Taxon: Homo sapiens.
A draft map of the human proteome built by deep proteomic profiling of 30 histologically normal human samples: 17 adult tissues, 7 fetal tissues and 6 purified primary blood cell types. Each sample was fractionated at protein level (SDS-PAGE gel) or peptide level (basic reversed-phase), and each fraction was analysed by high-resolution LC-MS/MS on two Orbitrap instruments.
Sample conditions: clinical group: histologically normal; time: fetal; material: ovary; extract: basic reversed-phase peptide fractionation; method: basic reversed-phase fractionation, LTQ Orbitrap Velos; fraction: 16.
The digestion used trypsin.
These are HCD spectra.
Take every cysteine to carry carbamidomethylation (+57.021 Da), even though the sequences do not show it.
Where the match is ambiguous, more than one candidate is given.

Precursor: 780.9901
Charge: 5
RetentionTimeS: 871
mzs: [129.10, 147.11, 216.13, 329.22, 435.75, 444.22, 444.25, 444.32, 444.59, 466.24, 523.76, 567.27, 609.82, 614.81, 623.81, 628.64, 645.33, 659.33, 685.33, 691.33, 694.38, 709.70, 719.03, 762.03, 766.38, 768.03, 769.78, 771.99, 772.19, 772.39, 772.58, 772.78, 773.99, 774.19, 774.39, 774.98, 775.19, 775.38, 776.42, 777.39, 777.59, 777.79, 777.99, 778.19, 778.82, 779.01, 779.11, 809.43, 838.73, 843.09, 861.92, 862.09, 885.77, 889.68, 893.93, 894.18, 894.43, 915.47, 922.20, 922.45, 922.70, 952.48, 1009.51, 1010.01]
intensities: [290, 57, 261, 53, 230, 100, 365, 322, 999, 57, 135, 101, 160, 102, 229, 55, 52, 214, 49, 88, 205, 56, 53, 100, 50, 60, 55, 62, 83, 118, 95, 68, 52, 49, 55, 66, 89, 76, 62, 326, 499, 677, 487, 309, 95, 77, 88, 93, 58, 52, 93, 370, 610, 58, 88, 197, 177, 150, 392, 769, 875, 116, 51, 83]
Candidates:
1) SKLEEKSEDSIAGSGVEHSTPDTEPGKEESWVSIKK, probability 0.90
Precursor error: +5.9 ppm | Bond coverage: 14 of 35 | Protein match: A-kinase anchor protein 12 (AKAP12, Q02952) | Location: 774-809 | Organism: Homo sapiens | Precursor neutral mass: 3899.914 Da | Residues the ladder does not order: S1-K2, E4-E8, S14-E17, S19-T20, P21-D22, T23-E24, P25-K35
Interpreted peaks:
ion	m/z
y1+	147.11
y12++	694.38
y14++	809.43
y16++	915.47
y18++	1009.51
y19+++	719.03
y23+++	843.09
y24+++	862.09
y25+++	885.77
y27+++	952.48
b2+	216.13
b3+	329.22
b8++	466.24
b9++	523.76
b10++	567.27
b11++	623.81
b12++	659.33
b18+++	628.64
b20+++	691.33
b22+++	762.03
b24+++	838.73
y1-H2O+	129.10
b11-H2O++	614.81
precursor-H2O^5	777.39
precursor-NH3^5	777.59
precursor-NH3^5 iso1	777.79
precursor-NH3^5 iso2	777.99
precursor-NH3^5 iso3	778.19
y18++ iso1	1010.01